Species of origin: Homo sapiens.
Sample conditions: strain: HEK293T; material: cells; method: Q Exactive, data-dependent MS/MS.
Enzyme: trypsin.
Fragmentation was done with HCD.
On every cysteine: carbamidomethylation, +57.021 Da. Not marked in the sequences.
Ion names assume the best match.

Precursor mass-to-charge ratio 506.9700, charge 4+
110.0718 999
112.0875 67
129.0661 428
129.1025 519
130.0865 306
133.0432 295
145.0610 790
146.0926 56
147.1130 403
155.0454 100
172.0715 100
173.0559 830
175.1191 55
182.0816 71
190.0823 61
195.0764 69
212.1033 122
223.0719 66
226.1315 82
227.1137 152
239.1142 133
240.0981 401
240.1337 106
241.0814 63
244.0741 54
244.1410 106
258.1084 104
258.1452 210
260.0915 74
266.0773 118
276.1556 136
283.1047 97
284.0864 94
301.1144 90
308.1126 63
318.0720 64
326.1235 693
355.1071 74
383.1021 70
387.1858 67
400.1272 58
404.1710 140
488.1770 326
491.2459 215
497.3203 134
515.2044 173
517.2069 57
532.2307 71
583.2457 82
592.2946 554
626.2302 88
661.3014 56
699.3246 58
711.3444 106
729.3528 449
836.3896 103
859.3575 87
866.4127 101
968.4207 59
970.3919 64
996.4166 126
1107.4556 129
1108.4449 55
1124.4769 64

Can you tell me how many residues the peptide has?
It contains 16 residues.

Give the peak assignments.
110.0718 = Imm-H, 112.0875 = Imm-R-NH3, 129.1025 = y1-H2O, 130.0865 = y1-NH3, 133.0432 = Imm-C(cam), 145.0610 = a1, 147.1130 = y1, 173.0559 = b1, 226.1315 = int SR-H2O, 239.1142 = int HT, 240.0981 = int QE-H2O, 244.1410 = int SR, 258.1084 = int QE, 258.1452 = y2-H2O, 276.1556 = y2, 283.1047 = b2-H2O, 284.0864 = b2-NH3, 301.1144 = b2, 387.1858 = y3-NH3, 404.1710 = int CSR, 491.2459 = y4, 532.2307 = int QCSR, 592.2946 = y5, 661.3014 = y11 2+, 711.3444 = y6-H2O, 729.3528 = y6, 866.4127 = y7

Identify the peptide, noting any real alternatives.
[Carbamyl]-EQCSRPPTCHHTSQEK 90%